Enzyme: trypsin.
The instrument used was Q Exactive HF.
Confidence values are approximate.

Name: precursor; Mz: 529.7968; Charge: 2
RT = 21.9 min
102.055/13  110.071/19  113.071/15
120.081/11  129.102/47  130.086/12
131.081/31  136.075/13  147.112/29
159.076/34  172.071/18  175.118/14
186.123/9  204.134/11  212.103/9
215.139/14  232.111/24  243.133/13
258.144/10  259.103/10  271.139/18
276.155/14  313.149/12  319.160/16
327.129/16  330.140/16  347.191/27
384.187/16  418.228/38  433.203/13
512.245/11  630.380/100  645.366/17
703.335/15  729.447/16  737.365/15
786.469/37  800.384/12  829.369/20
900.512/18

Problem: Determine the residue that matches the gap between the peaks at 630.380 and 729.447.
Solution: Here the gap is 99.067, a match for valine (V) with its residue mass of 99.068.

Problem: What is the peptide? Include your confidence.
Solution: ASNGVVLAAEK 0.99

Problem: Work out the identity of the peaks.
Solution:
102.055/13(imm. E)  110.071/19(none)  113.071/15(none)
120.081/11(none)  129.102/47(y1-H2O)  130.086/12(y1-NH3)
131.081/31(a2)  136.075/13(none)  147.112/29(y1)
159.076/34(b2)  172.071/18(int NG)  175.118/14(none)
186.123/9(none)  204.134/11(none)  212.103/9(none)
215.139/14(none)  232.111/24(none)  243.133/13(none)
258.144/10(y2-H2O)  259.103/10(int SNG)  271.139/18(int NGV)
276.155/14(y2)  313.149/12(none)  319.160/16(none)
327.129/16(none)  330.140/16(b4)  347.191/27(y3)
384.187/16(none)  418.228/38(y4)  433.203/13(none)
512.245/11(none)  630.380/100(y6)  645.366/17(none)
703.335/15(none)  729.447/16(y7)  737.365/15(none)
786.469/37(y8)  800.384/12(none)  829.369/20(none)
900.512/18(y9)

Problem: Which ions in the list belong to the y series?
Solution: y1, y2, y3, y4, y6, y7, y8 and y9.

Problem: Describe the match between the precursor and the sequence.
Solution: Computed m/z 529.7957, giving +2.1 ppm error.

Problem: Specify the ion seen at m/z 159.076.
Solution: The ion at m/z 159.076 is b2, corresponding to the first 2 residues (AS), charge 1+.